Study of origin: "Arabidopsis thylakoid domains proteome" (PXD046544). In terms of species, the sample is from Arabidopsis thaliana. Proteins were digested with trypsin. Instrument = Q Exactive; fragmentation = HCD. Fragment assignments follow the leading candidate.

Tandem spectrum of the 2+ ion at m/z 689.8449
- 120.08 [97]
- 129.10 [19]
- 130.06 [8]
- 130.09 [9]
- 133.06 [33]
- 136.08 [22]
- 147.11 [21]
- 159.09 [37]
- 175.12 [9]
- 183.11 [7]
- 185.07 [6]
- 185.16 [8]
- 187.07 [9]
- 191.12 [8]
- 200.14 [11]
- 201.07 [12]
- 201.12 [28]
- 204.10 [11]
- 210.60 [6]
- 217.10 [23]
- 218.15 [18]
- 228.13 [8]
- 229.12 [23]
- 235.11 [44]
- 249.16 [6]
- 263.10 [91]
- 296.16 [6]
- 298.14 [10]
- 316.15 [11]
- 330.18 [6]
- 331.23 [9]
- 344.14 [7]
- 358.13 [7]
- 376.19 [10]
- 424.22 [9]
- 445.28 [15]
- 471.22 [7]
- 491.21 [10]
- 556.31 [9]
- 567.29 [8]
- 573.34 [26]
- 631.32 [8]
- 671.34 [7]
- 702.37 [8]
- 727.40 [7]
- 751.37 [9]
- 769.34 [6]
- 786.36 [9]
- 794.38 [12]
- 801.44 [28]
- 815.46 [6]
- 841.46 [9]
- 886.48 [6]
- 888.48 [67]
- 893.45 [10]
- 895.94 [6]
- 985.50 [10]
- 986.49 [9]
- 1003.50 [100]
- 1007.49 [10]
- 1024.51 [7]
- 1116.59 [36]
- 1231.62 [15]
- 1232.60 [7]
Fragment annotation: {"y_1": 147.11, "y_2": 218.15, "y_3": 331.23, "y_4": 445.28, "y_5": 573.34, "y_7": 801.44, "y_8": 888.48, "y_9": 1003.50, "y_10": 1116.59, "y_11": 1231.62, "b_2": 263.10, "b_3": 376.19, "b_4": 491.21, "y_1-H2O": 129.10, "y_1-NH3": 130.09, "y_2-H2O": 200.14, "y_2-NH3": 201.12, "y_5-NH3": 556.31, "y_6-NH3": 671.34, "y_9-H2O": 985.50, "a_2": 235.11, "int(NL)": 228.13, "int(DL)": 229.12, "int(LDS-H2O)": 298.14, "int(LDS)": 316.15, "int(DLD)": 344.14, "int(DQN)": 358.13, "int(LDQN)": 471.22, "imm(F)": 120.08}
Possible sequences:
#1 FDLDSLDQNLAK, 50%
#2 FDIDSLDQNLAK, 50%
I/L variants: identical fragment masses.